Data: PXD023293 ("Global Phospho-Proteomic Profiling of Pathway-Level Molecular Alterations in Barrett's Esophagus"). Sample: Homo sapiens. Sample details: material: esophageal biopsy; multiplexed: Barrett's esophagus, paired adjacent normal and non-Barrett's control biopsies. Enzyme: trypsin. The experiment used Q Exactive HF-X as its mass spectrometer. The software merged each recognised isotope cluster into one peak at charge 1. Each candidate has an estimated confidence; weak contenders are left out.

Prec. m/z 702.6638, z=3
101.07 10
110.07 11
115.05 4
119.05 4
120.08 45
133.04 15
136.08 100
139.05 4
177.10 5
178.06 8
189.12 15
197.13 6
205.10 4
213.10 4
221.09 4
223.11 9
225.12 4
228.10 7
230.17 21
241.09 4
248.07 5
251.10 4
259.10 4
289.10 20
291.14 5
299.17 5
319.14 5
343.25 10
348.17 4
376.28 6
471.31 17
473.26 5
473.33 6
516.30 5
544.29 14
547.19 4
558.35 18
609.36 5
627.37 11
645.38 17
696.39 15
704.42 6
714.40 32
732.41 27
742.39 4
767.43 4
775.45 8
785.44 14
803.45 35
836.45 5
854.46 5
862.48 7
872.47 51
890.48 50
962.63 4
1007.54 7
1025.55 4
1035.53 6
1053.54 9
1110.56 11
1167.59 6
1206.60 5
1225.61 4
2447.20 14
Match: [+229.1629]-LQSSSASYGGGFGGGSC[+57.0215]QLG 99%
Formula: C85[13C]4H137N24[15N]O32S; Precursor mass error: +0.4 ppm; Explained intensity: 79%; Cleavages seen: 11 of 19; Measured neutral mass: 2104.970 Da; Cleavage: one end was not made by the enzyme; Order not shown by the fragments: G11-Q18, L19-G20
Annotated peaks: {"101.07": "immonium Q", "115.05": "int. GG", "120.08": "immonium F", "133.04": "immonium C(cam)", "136.08": "immonium Y", "177.10": "int. GF-CO", "189.12": "y2", "205.10": "int. GF", "221.09": "int. YG", "223.11": "int. SY-CO", "230.17": "cleaved tag", "248.07": "int. SC[+57.0215]", "251.10": "int. SY", "259.10": "int. GGGS", "289.10": "int. C[+57.0215]Q", "299.17": "y3-H2O", "319.14": "int. GGGF", "343.25": "b1", "471.31": "b2", "558.35": "b3", "627.37": "b4-H2O", "645.38": "b4", "704.42": "a5", "714.40": "b5-H2O", "732.41": "b5", "775.45": "a6", "785.44": "b6-H2O", "803.45": "b6", "862.48": "a7", "872.47": "b7-H2O", "890.48": "b7", "1025.55": "a8", "1035.53": "b8-H2O", "1053.54": "b8", "1110.56": "b9", "1167.59": "b10", "1206.60": "b11-H2O"}